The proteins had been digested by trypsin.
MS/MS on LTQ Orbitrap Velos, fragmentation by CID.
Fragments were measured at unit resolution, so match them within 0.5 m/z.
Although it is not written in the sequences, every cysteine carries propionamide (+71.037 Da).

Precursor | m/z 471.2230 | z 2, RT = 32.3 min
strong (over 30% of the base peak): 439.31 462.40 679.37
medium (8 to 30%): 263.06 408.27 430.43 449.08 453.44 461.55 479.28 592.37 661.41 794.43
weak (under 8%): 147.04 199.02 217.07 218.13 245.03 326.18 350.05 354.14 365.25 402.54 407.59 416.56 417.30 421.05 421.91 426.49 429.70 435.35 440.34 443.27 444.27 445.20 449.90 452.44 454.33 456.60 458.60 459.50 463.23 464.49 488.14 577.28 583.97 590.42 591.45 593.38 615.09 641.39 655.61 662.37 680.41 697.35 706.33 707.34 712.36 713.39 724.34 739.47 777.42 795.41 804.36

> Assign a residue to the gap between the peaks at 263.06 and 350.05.
Taking the difference yields 86.99, in agreement with serine (S), residue mass 87.03.

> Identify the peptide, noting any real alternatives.
M(+15.99)DSINFAK
How sure: confident

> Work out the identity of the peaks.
[(147.04, "y1"), (218.13, "y2"), (245.03, "b2-18"), (263.06, "b2"), (350.05, "b3"), (365.25, "y3"), (445.20, "b4-18"), (462.40, "precursor-18(2+)"), (479.28, "y4"), (577.28, "b5"), (592.37, "y5"), (593.38, "y5 M+1"), (661.41, "y6-18"), (679.37, "y6"), (680.41, "y6 M+1"), (706.33, "b6-18"), (724.34, "b6"), (794.43, "y7")]

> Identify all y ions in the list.
y1, y2, y3, y4, y5, y6 and y7.

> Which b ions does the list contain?
b2, b3, b5 and b6.